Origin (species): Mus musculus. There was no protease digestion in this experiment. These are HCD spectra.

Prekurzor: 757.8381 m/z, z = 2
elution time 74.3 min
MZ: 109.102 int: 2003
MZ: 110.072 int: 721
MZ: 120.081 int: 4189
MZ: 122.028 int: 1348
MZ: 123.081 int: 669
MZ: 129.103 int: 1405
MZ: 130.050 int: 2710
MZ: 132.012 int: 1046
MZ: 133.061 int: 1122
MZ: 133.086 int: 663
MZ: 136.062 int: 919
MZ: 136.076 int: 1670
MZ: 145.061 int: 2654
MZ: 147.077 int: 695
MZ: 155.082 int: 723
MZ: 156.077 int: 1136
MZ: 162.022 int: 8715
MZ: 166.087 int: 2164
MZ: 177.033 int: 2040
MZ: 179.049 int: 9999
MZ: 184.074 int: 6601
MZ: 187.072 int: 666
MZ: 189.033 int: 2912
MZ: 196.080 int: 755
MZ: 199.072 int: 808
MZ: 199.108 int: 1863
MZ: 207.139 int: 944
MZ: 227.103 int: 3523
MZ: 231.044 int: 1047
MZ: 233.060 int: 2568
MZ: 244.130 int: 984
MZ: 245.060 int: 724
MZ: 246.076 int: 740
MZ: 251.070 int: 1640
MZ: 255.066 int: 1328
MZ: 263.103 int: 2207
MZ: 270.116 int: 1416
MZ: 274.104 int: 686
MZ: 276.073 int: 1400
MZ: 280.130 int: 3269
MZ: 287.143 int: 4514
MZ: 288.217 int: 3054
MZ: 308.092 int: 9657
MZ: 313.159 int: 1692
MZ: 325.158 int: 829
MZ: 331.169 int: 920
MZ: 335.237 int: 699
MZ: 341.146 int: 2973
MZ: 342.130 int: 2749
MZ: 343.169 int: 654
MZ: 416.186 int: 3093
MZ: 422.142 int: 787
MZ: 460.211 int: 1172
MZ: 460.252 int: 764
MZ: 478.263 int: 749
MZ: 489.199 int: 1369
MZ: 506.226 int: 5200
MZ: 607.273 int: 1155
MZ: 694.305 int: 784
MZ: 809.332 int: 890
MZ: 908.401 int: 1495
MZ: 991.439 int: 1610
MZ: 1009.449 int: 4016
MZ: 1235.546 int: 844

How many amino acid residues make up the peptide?
A total of 13 residues.

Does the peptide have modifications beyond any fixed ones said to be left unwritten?
No, there is none to report.

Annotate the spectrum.
y1+ +F 166.087 | y2+ +N 280.130 | y4+ +PE 506.226 | y5+ +T 607.273 | b2+ +KD 244.130 | b6+ 694.305 | b7+ +D 809.332 | b8+ +V 908.401 | b9+ +T 1009.449 | b11+ +PE 1235.546 | y2-NH3+ 263.103 | y4-NH3+ 489.199 | b2-NH3+ 227.103 | b9-H2O+ 991.439 | internal PEN 341.146 | imm(F) 120.081 | imm(Y) 136.076

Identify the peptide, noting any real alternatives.
KDYTGEDVTPENF (0.99)

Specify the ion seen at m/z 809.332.
m/z 809.332 corresponds to b7+, i.e. the first 7 residues (KDYTGED), charge 1+.

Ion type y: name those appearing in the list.
y1, y2, y4 and y5.

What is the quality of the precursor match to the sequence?
theoretical_mz=757.8359; error=+2.9 ppm.

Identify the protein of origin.
Legumain (Lgmn, O89017), residues 103 to 115.